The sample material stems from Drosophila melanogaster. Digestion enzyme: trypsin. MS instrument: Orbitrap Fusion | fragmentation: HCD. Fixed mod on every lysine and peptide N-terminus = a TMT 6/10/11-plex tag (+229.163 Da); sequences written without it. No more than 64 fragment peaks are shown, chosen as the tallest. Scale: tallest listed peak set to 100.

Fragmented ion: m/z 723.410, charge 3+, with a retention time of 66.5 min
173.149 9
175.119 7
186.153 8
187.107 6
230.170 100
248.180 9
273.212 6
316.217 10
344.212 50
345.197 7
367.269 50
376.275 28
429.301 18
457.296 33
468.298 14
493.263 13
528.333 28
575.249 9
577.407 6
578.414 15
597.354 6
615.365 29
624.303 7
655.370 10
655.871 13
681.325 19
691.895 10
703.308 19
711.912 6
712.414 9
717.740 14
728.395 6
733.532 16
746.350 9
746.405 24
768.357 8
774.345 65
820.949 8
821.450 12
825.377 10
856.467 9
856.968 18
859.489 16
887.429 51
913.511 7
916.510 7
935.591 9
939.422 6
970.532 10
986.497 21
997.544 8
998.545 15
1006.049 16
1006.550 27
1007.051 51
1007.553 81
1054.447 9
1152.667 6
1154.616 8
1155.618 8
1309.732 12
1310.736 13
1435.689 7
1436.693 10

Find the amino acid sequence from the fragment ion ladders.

Precursor (3+) at m/z 723.410: neutral mass 2167.208 Da.

y ions, from the C-terminus, starting at water plus a proton (19.018):
y1 376.275: +357.257 = K(+229.16)
y2 733.532: +357.257 = K(+229.16)
y4 935.591: +202.059 = tentatively A + M, or C + V, or D + S, order unknown
y? 1309.732: +374.141 = a gap, not read here
The gap from the last y ion to the whole peptide (MH+) is 858.48, which corresponds to a gap, not read here

We read the b series from the N-terminus, starting from a proton (1.007):
b1 344.212: +343.205 = N with the terminal +229.16
b2 457.296: +113.084 = L/I
b3 528.333: +71.037 = A
b4 615.365: +87.032 = S
b5 746.405: +131.040 = M
b6 859.489: +113.084 = L/I
b7 916.510: +57.021 = G
b? 1435.689: +519.179 = a gap, not read here
MH+ - H2O - last b ion: 714.52 = perhaps K(+229.16) + K(+229.16)

Between the cleavages of b 916.510 and y 935.591, by the precursor mass: 317.12 = tentatively M + W, order unknown

What the steps support is NLASMLG(317.12 Da)(202.059 Da)KK; they leave the rest open. L = Leu or Ile.

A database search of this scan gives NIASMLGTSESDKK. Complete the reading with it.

317.12 = TSE (calculated 317.122)
202.059 = SD (calculated 202.059)
The peptide's calculated mass is 2167.213 Da.

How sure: 0.99
Fragment assignments: intact tag 230.17 | a1 316.22 | b1 344.21 | y2++ 367.27 | y1 376.28 | a2 429.30 | b2 457.30 | y4++ 468.30 | b3 528.33 | b4-H2O 597.35 | b4 615.37 | y8++ 655.37 | y8++ M+1 655.87 | y9++ 711.91 | y9++ M+1 712.41 | parent-NH3+++ 717.74 | b5-H2O 728.40 | y2 733.53 | b5 746.41 | y11++ 820.95 | y11++ M+1 821.45 | y12++ 856.47 | y12++ M+1 856.97 | b6 859.49 | b7 916.51 | y4 935.59 | y8 1309.73 | y8 M+1 1310.74 | b12 1435.69 | b12 M+1 1436.69